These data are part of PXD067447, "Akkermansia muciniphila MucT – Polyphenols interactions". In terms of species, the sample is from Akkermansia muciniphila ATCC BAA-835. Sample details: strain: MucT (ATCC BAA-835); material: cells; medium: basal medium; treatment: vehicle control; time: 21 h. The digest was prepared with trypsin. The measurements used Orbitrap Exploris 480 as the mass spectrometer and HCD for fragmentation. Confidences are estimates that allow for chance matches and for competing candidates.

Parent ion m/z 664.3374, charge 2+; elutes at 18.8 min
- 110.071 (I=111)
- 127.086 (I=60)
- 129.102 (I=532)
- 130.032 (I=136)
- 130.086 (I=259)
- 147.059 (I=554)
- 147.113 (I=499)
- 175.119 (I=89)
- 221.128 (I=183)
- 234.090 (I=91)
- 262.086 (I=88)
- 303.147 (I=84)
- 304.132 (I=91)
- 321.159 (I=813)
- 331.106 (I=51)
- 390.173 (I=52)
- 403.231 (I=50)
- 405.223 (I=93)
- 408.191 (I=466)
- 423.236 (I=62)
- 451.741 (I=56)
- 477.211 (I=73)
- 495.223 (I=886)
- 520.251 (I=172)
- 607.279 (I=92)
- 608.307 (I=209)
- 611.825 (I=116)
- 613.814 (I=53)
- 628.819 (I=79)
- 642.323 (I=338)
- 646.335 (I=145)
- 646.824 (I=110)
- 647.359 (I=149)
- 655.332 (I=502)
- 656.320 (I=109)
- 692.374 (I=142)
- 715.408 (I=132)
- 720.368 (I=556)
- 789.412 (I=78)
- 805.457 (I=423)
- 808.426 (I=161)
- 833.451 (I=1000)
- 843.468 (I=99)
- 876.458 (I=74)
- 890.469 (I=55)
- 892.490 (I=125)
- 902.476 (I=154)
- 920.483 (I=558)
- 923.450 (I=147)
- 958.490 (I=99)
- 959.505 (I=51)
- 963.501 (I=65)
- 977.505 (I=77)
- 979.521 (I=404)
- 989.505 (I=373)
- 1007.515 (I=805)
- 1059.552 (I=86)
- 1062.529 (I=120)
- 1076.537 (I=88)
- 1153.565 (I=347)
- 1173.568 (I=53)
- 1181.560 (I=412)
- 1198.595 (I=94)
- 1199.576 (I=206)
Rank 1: TFRDSLISSC(pam)K [probable, 90%]
Modified residues: propionamide on C10
Chemical formula: C56H94N16O19S
Mass error: +0.0 ppm
Share of listed intensity explained: 76%
Bond coverage: 9 of 10
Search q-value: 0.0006
Organism: Akkermansia muciniphila
Order not shown by the fragments: F2-R3
Annotated peaks:
- 110.071 (I=111) unknown
- 127.086 (I=60) unknown
- 129.102 (I=532) y1-18
- 130.032 (I=136) unknown
- 130.086 (I=259) y1-17
- 147.059 (I=554) unknown
- 147.113 (I=499) y1
- 175.119 (I=89) unknown
- 221.128 (I=183) a2
- 234.090 (I=91) int(SC(pam)-28)
- 262.086 (I=88) int(SC(pam))
- 303.147 (I=84) y2-18
- 304.132 (I=91) y2-17
- 321.159 (I=813) y2
- 331.106 (I=51) unknown
- 390.173 (I=52) unknown
- 403.231 (I=50) unknown
- 405.223 (I=93) b3
- 408.191 (I=466) y3
- 423.236 (I=62) unknown
- 451.741 (I=56) b8-18^2+
- 477.211 (I=73) y4-18
- 495.223 (I=886) y4
- 520.251 (I=172) b4
- 607.279 (I=92) b5
- 608.307 (I=209) y5
- 611.825 (I=116) unknown
- 613.814 (I=53) y10^2+
- 628.819 (I=79) unknown
- 642.323 (I=338) unknown
- 646.335 (I=145) unknown
- 646.824 (I=110) unknown
- 647.359 (I=149) unknown
- 655.332 (I=502) prec-18^2+
- 656.320 (I=109) unknown
- 692.374 (I=142) a6
- 715.408 (I=132) unknown
- 720.368 (I=556) b6
- 789.412 (I=78) unknown
- 805.457 (I=423) a7
- 808.426 (I=161) y7
- 833.451 (I=1000) b7
- 843.468 (I=99) unknown
- 876.458 (I=74) unknown
- 890.469 (I=55) unknown
- 892.490 (I=125) a8
- 902.476 (I=154) b8-18
- 920.483 (I=558) b8
- 923.450 (I=147) y8
- 958.490 (I=99) unknown
- 959.505 (I=51) unknown
- 963.501 (I=65) unknown
- 977.505 (I=77) unknown
- 979.521 (I=404) a9
- 989.505 (I=373) b9-18
- 1007.515 (I=805) b9
- 1059.552 (I=86) unknown
- 1062.529 (I=120) y9-17
- 1076.537 (I=88) unknown
- 1153.565 (I=347) a10
- 1173.568 (I=53) unknown
- 1181.560 (I=412) b10
- 1198.595 (I=94) unknown
- 1199.576 (I=206) unknown